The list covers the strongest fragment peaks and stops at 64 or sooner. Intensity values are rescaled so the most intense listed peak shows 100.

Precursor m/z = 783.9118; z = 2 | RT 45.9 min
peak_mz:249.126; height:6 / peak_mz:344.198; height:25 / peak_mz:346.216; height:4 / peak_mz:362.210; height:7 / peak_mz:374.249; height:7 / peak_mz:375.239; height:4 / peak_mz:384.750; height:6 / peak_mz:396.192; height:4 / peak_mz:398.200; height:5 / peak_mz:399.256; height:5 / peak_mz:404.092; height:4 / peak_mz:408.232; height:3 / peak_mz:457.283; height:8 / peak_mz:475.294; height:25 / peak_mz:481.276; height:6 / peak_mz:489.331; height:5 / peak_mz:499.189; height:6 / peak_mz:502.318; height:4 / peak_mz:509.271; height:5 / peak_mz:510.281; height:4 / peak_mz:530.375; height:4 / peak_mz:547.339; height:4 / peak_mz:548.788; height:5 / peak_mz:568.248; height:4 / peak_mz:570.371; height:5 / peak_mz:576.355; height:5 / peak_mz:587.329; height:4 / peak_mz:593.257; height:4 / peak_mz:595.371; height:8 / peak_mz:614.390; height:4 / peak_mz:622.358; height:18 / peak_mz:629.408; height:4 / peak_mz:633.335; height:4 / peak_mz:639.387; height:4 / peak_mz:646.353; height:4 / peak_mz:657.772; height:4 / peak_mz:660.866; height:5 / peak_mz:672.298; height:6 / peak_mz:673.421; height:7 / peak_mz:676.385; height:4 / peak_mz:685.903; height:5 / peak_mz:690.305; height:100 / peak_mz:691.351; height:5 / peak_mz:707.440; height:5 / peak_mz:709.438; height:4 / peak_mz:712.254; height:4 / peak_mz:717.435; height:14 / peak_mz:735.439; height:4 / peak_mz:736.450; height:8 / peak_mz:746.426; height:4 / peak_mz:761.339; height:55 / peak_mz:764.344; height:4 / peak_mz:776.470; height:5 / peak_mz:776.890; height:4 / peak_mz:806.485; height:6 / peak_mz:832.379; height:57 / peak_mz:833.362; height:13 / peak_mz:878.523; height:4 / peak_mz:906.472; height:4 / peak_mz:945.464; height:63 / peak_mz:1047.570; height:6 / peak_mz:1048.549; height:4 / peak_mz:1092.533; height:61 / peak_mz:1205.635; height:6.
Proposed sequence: FTLIFLAAPSDTDR (0.99)
Mods: none
Mass error: +0.1 ppm
Matched intensity: 67%
Source protein: Aldoketomutase (gloA, Q57CM6)
Species: Brucella abortus
Marked peaks: {"593.257": "y5", "690.305": "y6", "761.339": "y7", "832.379": "y8", "945.464": "y9", "1092.533": "y10", "1205.635": "y11", "249.126": "b2", "362.210": "b3", "475.294": "b4", "622.358": "b5", "735.439": "b6", "806.485": "b7", "672.298": "y6-18", "344.198": "b3-18", "457.283": "b4-18", "717.435": "b6-18"}

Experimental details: Sample from Brucella abortus. Cells lysed with DDM buffer and sonicated; avidin blocking; MpcA-StrepTag affinity purification on MagStrep XT beads; FASP tryptic digestion; LC-MS/MS on a timsTOF Pro. Digestion enzyme: trypsin. MS/MS acquired on timsTOF Pro.